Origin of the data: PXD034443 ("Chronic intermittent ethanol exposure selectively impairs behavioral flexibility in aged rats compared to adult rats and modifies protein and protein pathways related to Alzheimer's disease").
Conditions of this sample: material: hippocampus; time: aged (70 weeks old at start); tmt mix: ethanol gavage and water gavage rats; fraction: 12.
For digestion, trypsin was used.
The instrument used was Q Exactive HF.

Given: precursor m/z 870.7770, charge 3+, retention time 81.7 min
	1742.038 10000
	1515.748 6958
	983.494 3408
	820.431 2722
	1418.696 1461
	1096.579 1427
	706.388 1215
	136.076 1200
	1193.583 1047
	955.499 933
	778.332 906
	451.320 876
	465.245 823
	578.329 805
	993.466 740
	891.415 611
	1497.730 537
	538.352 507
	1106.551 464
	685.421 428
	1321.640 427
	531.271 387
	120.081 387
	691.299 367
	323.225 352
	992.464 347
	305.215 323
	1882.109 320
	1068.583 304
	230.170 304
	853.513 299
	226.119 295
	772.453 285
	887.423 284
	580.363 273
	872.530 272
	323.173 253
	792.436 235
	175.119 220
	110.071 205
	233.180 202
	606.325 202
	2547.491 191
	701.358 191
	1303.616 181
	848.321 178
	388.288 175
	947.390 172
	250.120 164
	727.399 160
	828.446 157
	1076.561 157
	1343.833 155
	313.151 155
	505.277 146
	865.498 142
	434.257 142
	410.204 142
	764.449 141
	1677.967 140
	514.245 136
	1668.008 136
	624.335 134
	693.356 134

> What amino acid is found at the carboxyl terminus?
The residue is arginine (R).

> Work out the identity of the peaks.
175.12: y1; 531.27: y4; 691.30: y5; 778.33: y6; 891.42: y7; 992.46: y8; 465.25: b1; 578.33: b2; 706.39: b3; 820.43: b4; 983.49: b5; 1096.58: b6; 514.25: y4-NH3; 1303.62: y11-NH3; 1497.73: y13-NH3; 792.44: a4; 955.50: a5; 1068.58: a6; 313.15: int(PQS); 323.17: int(PPQ); 410.20: int(PPQS); 624.34: int(PPQSLT); 136.08: immonium Y; 305.22: cleaved tag

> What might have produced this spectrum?
[TMTpro]-C[Carbamidomethyl]LQNYIPPQSLTLSC[Carbamidomethyl]PVC[Carbamidomethyl]R
Assignment confidence: 0.99

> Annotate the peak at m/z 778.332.
The peak at m/z 778.332 is assigned to y6, which represents the last 6 residues (SCPVCR), charge 1+.

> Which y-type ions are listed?
y1, y4, y5, y6, y7 and y8.

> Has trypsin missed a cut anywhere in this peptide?
Missed cleavages: none.

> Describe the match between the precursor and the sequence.
Calculation gives m/z 870.7769, hence an error of +0.1 ppm.